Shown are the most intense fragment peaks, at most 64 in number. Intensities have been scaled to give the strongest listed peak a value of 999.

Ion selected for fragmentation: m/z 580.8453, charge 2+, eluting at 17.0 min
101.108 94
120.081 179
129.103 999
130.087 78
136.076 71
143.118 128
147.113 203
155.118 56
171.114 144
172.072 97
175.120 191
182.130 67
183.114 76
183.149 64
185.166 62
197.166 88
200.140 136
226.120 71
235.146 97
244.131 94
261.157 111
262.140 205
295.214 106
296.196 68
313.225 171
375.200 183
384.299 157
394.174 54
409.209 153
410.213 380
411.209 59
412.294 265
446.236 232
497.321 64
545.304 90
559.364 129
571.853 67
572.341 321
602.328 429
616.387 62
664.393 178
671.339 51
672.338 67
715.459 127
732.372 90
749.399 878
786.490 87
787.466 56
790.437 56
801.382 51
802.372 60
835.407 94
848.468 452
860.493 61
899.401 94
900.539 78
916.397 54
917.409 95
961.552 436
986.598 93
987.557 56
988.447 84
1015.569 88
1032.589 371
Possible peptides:
1. KALVFGVANNK	99%
Modifications: none | Formula: C53H89N15O14 | Monoisotopic mass: 1159.6713 Da | Mass error: +4.0 ppm | Share of listed intensity explained: 68% | Bond coverage: 10 of 10 | Source protein: Enoyl-[acyl-carrier-protein] reductase [NADH] (fabI, Q72DY5) | Location: 7-17 | Precursor neutral mass: 1159.676 Da
Marked peaks: y1-H2O 129.103, y7 749.399, y8 848.468, y9 961.552, y6 602.328, y10 1032.589, b4 412.294, y4 446.236, y1 147.113, y3 375.200, imm(F) 120.081, b3 313.225, a4 384.299, internal VA 171.114, b2 200.140, b5 559.364, internal VA-CO 143.118, b7 715.459, y2 261.157, b3-H2O 295.214, a1 101.108, y2-NH3 244.131, y5 545.304, y7-NH3 732.372, y10-NH3 1015.569, b8 786.490, y1-NH3 130.087, b9 900.539, b2-NH3 183.114, b3-NH3 296.196, b2-H2O 182.130, b6 616.387

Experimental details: Species in the dataset: Nitratidesulfovibrio vulgaris str. Hildenborough and Methanococcus maripaludis S2. Sample details: material: whole cells; medium: CCMA medium, anaerobic, 37 °C; time: stationary phase. Peptides were produced with trypsin as the protease. The measurements used Orbitrap Exploris 480 as the mass spectrometer and HCD for fragmentation.